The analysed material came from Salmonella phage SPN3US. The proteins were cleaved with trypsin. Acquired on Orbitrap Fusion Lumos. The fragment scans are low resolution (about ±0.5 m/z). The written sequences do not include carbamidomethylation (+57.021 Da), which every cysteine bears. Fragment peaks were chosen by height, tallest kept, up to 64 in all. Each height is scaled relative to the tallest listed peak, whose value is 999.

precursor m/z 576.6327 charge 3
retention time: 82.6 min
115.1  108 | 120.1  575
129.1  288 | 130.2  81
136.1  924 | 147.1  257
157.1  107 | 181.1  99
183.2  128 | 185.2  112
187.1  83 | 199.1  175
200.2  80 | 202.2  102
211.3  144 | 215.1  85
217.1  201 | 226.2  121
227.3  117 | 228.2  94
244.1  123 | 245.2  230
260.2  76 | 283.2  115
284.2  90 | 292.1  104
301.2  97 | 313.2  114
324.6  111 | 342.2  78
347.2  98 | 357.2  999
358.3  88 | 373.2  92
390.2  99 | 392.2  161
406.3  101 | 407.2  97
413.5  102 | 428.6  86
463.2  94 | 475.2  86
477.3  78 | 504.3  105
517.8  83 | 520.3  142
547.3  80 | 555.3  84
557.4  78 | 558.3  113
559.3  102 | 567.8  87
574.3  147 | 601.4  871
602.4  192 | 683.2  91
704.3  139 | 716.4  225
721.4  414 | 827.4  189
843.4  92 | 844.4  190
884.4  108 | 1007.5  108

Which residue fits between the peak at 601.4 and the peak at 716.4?
With a residue mass of 115.0, aspartate (D) matches the gap of 115.0.

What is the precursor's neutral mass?
The expression (m/z − 1.00728) × 3 evaluates to 1726.876 Da.

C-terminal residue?
That is lysine (K).

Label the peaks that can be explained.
[(120.1, "imm. F"), (129.1, "y1-H2O"), (136.1, "imm. Y"), (147.1, "y1"), (202.2, "b2"), (260.2, "y2"), (301.2, "y5 2+"), (313.2, "b3-NH3"), (357.2, "y3"), (358.3, "y3 iso1"), (504.3, "y4"), (555.3, "b9-H2O 2+"), (557.4, "b5-NH3"), (574.3, "b5"), (601.4, "y5"), (602.4, "y5 iso1"), (704.3, "b6-NH3"), (716.4, "y6"), (721.4, "b6"), (827.4, "y7-NH3"), (844.4, "y7"), (884.4, "b7"), (1007.5, "y8")]

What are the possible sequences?
SNKPFFYQDPFPLK
Certainty: 98%

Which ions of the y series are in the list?
y1, y2, y3, y4, y5, y6, y7 and y8.

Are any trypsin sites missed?
None.